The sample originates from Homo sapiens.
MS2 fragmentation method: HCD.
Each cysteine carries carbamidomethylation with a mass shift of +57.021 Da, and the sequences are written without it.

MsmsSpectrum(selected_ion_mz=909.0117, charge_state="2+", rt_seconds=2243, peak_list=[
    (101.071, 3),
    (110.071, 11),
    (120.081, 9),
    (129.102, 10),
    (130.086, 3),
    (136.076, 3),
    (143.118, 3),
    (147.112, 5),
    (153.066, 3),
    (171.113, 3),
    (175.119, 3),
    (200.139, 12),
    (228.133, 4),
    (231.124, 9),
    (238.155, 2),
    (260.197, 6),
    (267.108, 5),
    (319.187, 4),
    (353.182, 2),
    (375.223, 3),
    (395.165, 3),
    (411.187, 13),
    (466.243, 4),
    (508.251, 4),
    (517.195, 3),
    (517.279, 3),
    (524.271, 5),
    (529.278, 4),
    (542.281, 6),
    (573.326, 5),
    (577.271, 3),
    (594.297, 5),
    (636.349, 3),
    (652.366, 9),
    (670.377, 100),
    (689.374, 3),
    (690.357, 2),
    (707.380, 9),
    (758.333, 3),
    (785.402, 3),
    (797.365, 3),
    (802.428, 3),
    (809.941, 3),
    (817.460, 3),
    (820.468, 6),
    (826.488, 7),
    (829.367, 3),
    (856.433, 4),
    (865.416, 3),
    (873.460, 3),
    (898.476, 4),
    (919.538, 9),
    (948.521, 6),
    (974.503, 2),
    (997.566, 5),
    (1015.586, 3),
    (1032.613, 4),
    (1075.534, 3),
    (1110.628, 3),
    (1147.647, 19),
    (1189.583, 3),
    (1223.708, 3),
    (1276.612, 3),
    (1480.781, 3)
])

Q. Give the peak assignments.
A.
| m/z | ion |
|---|---|
| 147.112 | y1 |
| 260.197 | y2 |
| 375.223 | y3 |
| 573.326 | y5 |
| 670.377 | y6 |
| 785.402 | y7 |
| 898.476 | y8 |
| 997.566 | y9 |
| 1110.628 | y10 |
| 1223.708 | y11 |
| 200.139 | b2 |
| 466.243 | b4 |
| 594.297 | b5 |
| 707.380 | b6 |
| 820.468 | b7 |
| 919.538 | b8 |
| 1032.613 | b9 |
| 1147.647 | b10 |
| 129.102 | y1-H2O |
| 130.086 | y1-NH3 |
| 652.366 | y6-H2O |
| 319.187 | b3-H2O |
| 577.271 | b5-NH3 |
| 689.374 | b6-H2O |
| 690.357 | b6-NH3 |
| 1015.586 | b9-NH3 |
| 267.108 | int HE |
| 395.165 | int HEQ |
| 411.187 | int DPPT |
| 508.251 | int HEQI |
| 524.271 | int PPTDL |
| 101.071 | imm. Q |
| 110.071 | imm. H |

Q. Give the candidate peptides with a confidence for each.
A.
* AKHEQILVLDPPTDLK (99%)